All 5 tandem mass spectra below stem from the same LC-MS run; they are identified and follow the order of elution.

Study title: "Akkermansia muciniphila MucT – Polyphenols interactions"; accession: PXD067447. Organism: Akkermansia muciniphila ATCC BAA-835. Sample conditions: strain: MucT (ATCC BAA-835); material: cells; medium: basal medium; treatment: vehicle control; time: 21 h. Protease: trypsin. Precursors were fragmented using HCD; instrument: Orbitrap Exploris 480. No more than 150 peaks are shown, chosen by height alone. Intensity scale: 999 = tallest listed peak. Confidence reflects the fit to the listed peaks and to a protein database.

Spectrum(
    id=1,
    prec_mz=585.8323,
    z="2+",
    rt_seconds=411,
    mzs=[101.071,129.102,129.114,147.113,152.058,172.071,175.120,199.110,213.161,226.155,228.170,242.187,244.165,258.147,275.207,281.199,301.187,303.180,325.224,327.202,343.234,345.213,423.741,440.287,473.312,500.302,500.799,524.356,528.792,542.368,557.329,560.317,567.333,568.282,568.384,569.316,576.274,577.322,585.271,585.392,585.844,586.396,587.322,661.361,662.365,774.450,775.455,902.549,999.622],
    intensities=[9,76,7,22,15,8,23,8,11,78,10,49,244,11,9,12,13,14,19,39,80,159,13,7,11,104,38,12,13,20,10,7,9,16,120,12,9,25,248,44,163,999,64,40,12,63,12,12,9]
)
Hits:
  GNPKLTKEQR - 99%
Elemental formula: C49H87N17O16
Mass error: -1.4 ppm
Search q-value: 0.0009
Protein match: Uncharacterized protein (Amuc_1473, B2UL22)
Ion assignments: 175.120 y1, 303.180 y2, 560.317 y4, 661.361 y5, 774.450 y6, 902.549 y7, 500.302 y8 2+, 557.329 y9 2+, 172.071 b2, 577.322 p-NH3 2+, 325.224 int. KLT-H2O, 343.234 int. KLT, 440.287 int. PKLT, 568.384 int. PKLTK, 101.071 Imm-Q, 129.114 Imm-R, 500.799 y8 2+ iso1, 662.365 y5 iso1, 775.455 y6 iso1

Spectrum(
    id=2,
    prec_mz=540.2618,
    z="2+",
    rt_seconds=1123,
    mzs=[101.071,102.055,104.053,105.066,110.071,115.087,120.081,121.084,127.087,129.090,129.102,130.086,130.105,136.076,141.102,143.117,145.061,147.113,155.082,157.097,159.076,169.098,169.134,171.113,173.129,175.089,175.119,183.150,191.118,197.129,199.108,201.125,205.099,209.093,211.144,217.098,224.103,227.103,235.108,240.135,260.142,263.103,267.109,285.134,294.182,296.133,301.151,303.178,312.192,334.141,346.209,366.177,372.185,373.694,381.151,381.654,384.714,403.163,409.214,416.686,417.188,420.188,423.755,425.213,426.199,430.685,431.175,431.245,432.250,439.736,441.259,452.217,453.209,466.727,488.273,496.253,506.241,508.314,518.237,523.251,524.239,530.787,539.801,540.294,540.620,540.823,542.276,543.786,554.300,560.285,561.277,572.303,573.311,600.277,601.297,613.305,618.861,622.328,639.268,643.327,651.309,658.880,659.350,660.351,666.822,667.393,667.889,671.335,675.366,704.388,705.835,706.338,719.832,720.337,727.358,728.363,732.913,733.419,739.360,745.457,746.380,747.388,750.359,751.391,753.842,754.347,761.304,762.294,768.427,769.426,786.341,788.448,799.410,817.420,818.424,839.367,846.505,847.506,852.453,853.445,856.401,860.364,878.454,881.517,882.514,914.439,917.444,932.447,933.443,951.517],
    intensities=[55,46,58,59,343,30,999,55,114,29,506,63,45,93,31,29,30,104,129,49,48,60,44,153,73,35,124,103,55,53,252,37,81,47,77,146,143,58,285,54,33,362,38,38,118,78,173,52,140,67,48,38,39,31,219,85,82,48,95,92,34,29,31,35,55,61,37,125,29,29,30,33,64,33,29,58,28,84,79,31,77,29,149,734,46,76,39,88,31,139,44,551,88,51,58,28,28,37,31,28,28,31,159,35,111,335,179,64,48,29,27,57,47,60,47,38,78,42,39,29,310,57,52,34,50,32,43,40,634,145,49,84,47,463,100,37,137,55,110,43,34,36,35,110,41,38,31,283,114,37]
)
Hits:
  FDASVEHFK - 99%
Elemental formula: C50H70N12O15
Mass error: +0.6 ppm
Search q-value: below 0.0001
Protein match: Alanine--tRNA ligase (alaS, B2UKT4)
Ion assignments: 147.113 y1, 294.182 y2, 431.245 y3, 560.285 y4, 659.350 y5, 746.380 y6, 373.694 y6 2+, 817.420 y7, 409.214 y7 2+, 932.447 y8, 466.727 y8 2+, 263.103 b2, 334.141 b3, 786.341 b7, 129.102 y1-H2O, 130.086 y1-NH3, 542.276 y4-H2O, 799.410 y7-H2O, 914.439 y8-H2O, 403.163 b4-H2O, 235.108 a2, 366.177 int. VEH, 453.209 int. SVEH, 102.055 Imm-E, 110.071 Imm-H, 120.081 Imm-F, 121.084 Imm-F iso1, 130.105 y1-H2O iso1, 432.250 y3 iso1, 660.351 y5 iso1, 747.388 y6 iso1, 818.424 y7 iso1, 933.443 y8 iso1

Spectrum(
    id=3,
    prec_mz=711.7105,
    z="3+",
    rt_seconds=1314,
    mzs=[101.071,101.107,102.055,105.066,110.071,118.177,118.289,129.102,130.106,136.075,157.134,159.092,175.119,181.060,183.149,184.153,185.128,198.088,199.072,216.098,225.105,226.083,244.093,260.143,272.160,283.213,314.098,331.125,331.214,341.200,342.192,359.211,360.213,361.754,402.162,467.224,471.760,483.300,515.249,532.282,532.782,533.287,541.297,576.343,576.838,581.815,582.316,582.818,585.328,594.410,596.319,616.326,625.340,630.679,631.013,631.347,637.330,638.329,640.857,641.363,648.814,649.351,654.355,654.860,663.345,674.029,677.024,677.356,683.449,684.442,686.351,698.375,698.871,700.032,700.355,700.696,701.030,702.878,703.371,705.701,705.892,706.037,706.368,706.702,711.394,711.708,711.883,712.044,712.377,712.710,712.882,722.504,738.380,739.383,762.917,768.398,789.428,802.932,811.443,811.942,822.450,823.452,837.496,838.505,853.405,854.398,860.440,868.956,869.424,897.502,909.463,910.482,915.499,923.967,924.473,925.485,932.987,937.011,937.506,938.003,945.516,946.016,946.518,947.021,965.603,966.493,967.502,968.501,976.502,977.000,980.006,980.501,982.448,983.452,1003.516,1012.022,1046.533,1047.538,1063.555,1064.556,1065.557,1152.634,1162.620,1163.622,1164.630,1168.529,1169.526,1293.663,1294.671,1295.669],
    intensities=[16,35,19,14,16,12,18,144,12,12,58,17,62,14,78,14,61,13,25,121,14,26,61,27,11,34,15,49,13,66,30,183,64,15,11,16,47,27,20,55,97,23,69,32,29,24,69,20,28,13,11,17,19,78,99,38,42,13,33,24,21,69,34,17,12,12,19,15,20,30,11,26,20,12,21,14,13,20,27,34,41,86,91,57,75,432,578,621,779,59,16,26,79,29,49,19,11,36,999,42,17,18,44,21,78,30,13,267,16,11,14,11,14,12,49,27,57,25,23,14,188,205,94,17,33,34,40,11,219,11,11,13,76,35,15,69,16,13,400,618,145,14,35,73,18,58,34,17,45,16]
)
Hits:
  NEPVRLKKWEDTGLYER - 99%
Elemental formula: C95H149N27O29
Mass error: +3.8 ppm
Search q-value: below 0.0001
Protein match: Isoleucine--tRNA ligase (ileS, B2UM84)
Ion assignments: 175.119 y1, 467.224 y3, 637.330 y5, 738.380 y6, 853.405 y7, 982.448 y8, 1168.529 y9, 648.814 y10 2+, 945.516 y15 2+, 630.679 y15 3+, 244.093 b2, 596.319 b5, 837.496 b7, 483.300 b8 2+, 576.343 b9 2+, 640.857 b10 2+, 698.375 b11 2+, 980.006 b16 2+, 937.011 y15-NH3 2+, 226.083 b2-H2O, 768.398 b13-H2O 2+, 216.098 a2, 705.701 p-H2O 3+, 706.037 p-NH3 3+, 711.708 p 3+, 101.107 Imm-K, 102.055 Imm-E, 136.075 Imm-Y, 159.092 Imm-W, 631.013 y15 3+ iso1, 631.347 y15 3+ iso2, 638.329 y5 iso1, 641.363 b10 2+ iso1, 698.871 b11 2+ iso1, 706.368 p-NH3 3+ iso1, 706.702 p-NH3 3+ iso2, 712.044 p 3+ iso1, 712.377 p 3+ iso2, 712.710 p 3+ iso3, 739.383 y6 iso1, 838.505 b7 iso1, 937.506 y15-NH3 2+ iso1, 938.003 y15-NH3 2+ iso2, 946.016 y15 2+ iso1, 946.518 y15 2+ iso2, 947.021 y15 2+ iso3, 980.501 b16 2+ iso1, 983.452 y8 iso1, 1169.526 y9 iso1
Apparently also in the isolation window: KMVPGSGSINYLR (2+, m/z 711.38): 260.143 b2, 359.211 b3, 822.450 y7, 1063.555 y10, 1162.620 y11, 1293.663 y12

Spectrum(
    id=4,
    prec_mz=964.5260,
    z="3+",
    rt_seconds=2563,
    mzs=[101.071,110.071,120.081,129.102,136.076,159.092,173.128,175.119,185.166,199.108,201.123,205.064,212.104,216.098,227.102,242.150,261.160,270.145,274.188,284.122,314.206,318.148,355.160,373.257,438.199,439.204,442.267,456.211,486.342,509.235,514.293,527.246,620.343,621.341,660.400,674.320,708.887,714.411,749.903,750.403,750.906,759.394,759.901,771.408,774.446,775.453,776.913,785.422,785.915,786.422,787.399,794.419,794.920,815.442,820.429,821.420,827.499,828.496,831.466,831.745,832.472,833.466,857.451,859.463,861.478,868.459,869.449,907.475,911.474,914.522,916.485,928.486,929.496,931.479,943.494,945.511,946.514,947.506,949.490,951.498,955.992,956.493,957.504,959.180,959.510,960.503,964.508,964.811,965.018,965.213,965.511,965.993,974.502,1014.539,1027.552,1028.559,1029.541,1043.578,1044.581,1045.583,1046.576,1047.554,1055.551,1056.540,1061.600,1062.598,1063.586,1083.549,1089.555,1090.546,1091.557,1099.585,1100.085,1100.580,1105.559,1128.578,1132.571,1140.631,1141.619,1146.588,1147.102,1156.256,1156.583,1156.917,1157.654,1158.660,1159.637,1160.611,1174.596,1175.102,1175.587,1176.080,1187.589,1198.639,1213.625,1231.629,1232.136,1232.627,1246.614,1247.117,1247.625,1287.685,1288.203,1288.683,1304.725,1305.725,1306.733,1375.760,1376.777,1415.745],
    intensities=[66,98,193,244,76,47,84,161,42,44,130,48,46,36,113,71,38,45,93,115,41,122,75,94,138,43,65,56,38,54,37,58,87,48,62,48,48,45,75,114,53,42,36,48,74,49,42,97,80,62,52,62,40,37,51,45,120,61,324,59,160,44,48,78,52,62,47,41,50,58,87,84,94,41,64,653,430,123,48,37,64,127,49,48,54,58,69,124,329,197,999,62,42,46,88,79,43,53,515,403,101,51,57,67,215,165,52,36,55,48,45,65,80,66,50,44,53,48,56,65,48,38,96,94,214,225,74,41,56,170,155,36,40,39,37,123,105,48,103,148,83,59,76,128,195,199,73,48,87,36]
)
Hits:
  SLLQKSGISFPEGATAFLVNGNSSLVVR - 99%
Elemental formula: C129H211N35O40
Mass error: +0.3 ppm
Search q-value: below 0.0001
Protein match: Type II and III secretion system protein (Amuc_1098, B2UR39)
Ion assignments: 175.119 y1, 274.188 y2, 373.257 y3, 486.342 y4, 660.400 y6, 774.446 y7, 831.466 y8, 945.511 y9, 1044.581 y10, 1157.654 y11, 1304.725 y12, 1375.760 y13, 201.123 b2, 314.206 b3, 442.267 b4, 714.411 b7, 827.499 b8, 914.522 b9, 1061.600 b10, 1158.660 b11, 1287.685 b12, 1415.745 b14, 794.419 b16 2+, 928.486 y9-NH3, 1027.552 y10-NH3, 907.475 y18-NH3 2+, 1043.578 b10-H2O, 1140.631 b11-H2O, 1141.619 b11-NH3, 749.903 b15-H2O 2+, 750.403 b15-NH3 2+, 785.422 b16-H2O 2+, 173.128 a2, 199.108 int. PE-CO, 227.102 int. PE, 242.150 int. LQ, 261.160 int. FL, 284.122 int. PEG, 355.160 int. PEGA, 456.211 int. PEGAT, 527.246 int. PEGATA, 101.071 Imm-Q, 120.081 Imm-F, 750.906 b15-NH3 2+ iso1, 775.453 y7 iso1, 794.920 b16 2+ iso1, 828.496 b8 iso1, 832.472 y8 iso1, 929.496 y9-NH3 iso1, 946.514 y9 iso1, 1028.559 y10-NH3 iso1, 1045.583 y10 iso1, 1062.598 b10 iso1, 1305.725 y12 iso1, 1306.733 y12 iso2

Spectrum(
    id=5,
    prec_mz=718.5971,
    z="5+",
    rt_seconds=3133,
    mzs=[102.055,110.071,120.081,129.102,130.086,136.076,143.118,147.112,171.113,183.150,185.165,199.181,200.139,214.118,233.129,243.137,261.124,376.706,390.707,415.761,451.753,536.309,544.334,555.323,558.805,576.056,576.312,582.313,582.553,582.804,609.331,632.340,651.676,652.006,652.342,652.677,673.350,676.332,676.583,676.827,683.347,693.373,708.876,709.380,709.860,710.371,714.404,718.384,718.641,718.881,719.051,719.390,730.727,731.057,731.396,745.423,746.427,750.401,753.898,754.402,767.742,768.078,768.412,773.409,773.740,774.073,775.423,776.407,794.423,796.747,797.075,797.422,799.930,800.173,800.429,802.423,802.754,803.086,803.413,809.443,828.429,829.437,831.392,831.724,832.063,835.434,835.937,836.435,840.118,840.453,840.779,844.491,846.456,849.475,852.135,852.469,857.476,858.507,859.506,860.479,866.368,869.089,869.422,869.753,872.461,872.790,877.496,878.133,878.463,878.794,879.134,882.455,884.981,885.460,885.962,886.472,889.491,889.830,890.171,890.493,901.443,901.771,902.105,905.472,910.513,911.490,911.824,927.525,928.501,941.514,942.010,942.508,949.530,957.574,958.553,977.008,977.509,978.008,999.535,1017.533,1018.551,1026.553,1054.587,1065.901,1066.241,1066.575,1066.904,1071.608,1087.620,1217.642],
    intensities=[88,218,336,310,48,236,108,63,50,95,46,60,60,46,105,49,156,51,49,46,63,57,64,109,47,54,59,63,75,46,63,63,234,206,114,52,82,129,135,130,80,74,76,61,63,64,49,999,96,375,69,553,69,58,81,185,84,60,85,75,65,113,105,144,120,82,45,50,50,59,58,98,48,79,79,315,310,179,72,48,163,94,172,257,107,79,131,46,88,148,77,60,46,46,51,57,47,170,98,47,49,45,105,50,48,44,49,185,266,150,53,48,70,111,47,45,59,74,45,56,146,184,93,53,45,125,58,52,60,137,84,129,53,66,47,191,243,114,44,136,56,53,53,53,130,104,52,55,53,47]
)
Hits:
  FQDKILIVNLSQLERVFEAGATVDENTLRAAK - 90%
Elemental formula: C159H262N44O50
Mass error: +5.0 ppm
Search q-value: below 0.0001
Protein match: Large ribosomal subunit protein uL15 (rplO, B2UQM8)
Ion assignments: 147.112 y1, 451.753 y8 2+, 1017.533 y9, 558.805 y10 2+, 1217.642 y11, 609.331 y11 2+, 673.350 y13 2+, 708.876 y14 2+, 773.409 y15 2+, 730.727 y20 3+, 802.423 y22 3+, 840.118 y23 3+, 878.133 y24 3+, 632.340 b5, 745.423 b6, 858.507 b7, 957.574 b8, 1071.608 b9, 536.309 b9 2+, 129.102 y1-H2O, 130.086 y1-NH3, 200.139 y2-H2O, 885.460 y8-NH3, 999.535 y9-H2O, 1054.587 b9-NH3, 102.055 Imm-E, 120.081 Imm-F, 709.380 y14 2+ iso1, 731.057 y20 3+ iso1, 731.396 y20 3+ iso2, 746.427 b6 iso1, 802.754 y22 3+ iso1, 803.086 y22 3+ iso2, 840.453 y23 3+ iso1, 859.506 b7 iso1, 878.463 y24 3+ iso1, 878.794 y24 3+ iso2, 879.134 y24 3+ iso3, 886.472 y8-NH3 iso1